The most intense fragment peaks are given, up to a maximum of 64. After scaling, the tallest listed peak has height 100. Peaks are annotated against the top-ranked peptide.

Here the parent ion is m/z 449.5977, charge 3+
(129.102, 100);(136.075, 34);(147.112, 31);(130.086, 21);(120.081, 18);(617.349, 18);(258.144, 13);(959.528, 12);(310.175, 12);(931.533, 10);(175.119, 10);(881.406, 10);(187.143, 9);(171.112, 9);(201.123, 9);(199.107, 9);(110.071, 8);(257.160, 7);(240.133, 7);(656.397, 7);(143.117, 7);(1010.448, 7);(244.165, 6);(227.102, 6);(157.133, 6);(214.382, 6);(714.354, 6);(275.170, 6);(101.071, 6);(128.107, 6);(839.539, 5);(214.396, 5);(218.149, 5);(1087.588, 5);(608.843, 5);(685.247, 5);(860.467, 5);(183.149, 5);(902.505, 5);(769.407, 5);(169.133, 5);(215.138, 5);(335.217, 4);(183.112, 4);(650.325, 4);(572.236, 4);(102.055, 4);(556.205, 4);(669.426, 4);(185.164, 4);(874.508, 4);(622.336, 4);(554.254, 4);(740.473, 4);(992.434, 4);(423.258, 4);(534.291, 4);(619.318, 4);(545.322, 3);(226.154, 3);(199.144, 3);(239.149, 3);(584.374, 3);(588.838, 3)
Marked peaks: y1 +K = 147.11, y2 +Q = 275.17, y4^2 +LV = 244.17, y5 +P = 584.37, y6 +R = 740.47, y7 +V = 839.54, y9^2 +SY = 545.32, y10^2 +S = 588.84, y11^2 +G = 617.35, b2 +LG = 171.11, b3 +S = 258.14, b8 = 860.47, y1-H2O = 129.10, y1-NH3 = 130.09, y2-H2O = 257.16, b3-H2O = 240.13, a2 = 143.12, immonium Q = 101.07, immonium Y = 136.08
Potential peptides:
* LGSSYVRPLVQK [0.99]
Theoretical neutral mass: 1345.7718 Da | Explained intensity: 52% | Backbone bonds with an ion: 9 of 11 | Residues the ladder does not order: S4-Y5, L9-V10

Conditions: Digest: trypsin.